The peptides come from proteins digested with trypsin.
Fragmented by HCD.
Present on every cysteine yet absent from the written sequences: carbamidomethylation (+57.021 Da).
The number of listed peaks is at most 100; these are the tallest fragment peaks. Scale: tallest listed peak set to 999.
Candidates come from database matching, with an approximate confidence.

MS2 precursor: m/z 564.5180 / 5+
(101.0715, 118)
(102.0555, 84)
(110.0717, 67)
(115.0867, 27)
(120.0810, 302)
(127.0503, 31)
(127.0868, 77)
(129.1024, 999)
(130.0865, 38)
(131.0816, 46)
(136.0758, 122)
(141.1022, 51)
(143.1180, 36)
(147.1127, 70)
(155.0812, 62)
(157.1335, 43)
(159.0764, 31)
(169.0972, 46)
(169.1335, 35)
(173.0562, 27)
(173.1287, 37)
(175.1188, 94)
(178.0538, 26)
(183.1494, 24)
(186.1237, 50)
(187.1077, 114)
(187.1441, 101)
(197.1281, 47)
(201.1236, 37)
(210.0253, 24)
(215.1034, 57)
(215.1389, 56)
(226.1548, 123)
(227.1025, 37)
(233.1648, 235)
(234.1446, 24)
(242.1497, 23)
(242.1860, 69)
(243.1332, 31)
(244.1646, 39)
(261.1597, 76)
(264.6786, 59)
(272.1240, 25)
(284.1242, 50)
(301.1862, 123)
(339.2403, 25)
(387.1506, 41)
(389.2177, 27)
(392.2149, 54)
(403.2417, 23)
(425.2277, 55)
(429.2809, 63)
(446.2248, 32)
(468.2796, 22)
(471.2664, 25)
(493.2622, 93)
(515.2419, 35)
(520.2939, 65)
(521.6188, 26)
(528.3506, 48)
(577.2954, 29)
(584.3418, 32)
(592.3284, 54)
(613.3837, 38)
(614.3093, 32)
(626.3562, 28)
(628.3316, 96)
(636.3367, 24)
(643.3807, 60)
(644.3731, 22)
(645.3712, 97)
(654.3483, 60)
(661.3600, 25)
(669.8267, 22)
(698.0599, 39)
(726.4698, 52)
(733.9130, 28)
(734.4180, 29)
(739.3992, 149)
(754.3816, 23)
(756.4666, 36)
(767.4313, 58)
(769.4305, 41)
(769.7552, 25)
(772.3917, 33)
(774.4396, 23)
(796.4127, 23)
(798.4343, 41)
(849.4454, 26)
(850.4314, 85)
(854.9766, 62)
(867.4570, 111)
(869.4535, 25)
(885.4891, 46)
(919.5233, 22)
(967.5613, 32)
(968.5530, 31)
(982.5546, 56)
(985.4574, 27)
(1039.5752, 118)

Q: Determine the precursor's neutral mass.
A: First m/z − 1.00728, then × 5: 2817.554 Da.

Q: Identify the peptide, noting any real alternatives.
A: IKGDVDVSAPKLEGELKGPELDVKGPK, 99%

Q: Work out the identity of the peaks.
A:
immonium E 102.0555
y1-H2O 129.1024
y1-NH3 130.0865
b3-H2O 2+ 141.1022
y1 147.1127
y2-H2O 226.1548
b2 242.1860
y2 244.1646
y5 2+ 264.6786
internal GDV 272.1240
internal GPE 284.1242
y3 301.1862
internal PKL 339.2403
internal GDVD 387.1506
y4 429.2809
internal PKLE 468.2796
y10 2+ 520.2939
y5 528.3506
y11 2+ 584.3418
y6-NH3 626.3562
b6 628.3316
y6 643.3807
y18 3+ 645.3712
internal PKLEGE 654.3483
y20 3+ 698.0599
y14 2+ 733.9130
y14 2+ iso1 734.4180
y7 756.4666
y22 3+ 769.4305
b8-H2O 796.4127
y15 2+ 798.4343
y16 2+ 854.9766
b9-H2O 867.4570
y18 2+ 967.5613
y9 982.5546
y10 1039.5752

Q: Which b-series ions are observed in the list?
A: b2 and b6.